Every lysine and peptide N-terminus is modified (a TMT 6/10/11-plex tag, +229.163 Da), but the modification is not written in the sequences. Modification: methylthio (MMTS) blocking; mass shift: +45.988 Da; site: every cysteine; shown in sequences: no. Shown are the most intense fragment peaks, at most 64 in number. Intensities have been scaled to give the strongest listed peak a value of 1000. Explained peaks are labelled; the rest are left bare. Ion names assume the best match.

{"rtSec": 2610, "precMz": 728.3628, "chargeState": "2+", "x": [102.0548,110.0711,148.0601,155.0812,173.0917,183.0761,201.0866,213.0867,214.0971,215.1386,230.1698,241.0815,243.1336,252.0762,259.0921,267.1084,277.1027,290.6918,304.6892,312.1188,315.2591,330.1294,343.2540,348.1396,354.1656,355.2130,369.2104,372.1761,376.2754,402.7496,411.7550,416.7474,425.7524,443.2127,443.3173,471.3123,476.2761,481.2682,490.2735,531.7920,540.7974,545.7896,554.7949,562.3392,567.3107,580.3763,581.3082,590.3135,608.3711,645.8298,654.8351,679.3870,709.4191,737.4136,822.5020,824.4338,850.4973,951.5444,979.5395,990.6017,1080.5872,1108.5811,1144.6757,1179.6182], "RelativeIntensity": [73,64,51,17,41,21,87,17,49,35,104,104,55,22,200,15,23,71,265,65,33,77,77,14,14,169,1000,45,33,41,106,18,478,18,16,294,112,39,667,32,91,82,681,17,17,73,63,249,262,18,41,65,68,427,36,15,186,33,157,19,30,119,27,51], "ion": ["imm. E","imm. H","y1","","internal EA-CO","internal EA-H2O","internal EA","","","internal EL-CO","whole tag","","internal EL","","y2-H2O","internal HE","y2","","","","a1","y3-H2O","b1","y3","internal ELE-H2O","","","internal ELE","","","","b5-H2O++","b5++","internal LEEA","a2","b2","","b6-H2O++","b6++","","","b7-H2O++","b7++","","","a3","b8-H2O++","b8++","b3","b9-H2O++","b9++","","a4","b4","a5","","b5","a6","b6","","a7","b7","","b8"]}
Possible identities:
1) IQHELEEAEE: 0.50
2) LQHELEEAEE: 0.50
The I/L forms fit the peaks equally well.
Observed mass: 1454.711 Da

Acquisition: Species: Mus musculus. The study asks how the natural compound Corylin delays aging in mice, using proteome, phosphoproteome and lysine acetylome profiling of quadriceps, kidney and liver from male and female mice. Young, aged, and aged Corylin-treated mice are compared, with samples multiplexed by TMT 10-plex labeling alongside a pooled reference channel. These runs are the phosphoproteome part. The sample: strain: C57BL/6J; material: quadriceps muscle; extract: TiO2 phosphopeptide enrichment (acetyl-lysine flow-through); sex: female; mixed groups: young, aged, aged + Corylin, pooled reference. The protease here was trypsin. Mass spectrometer: Orbitrap Fusion Lumos.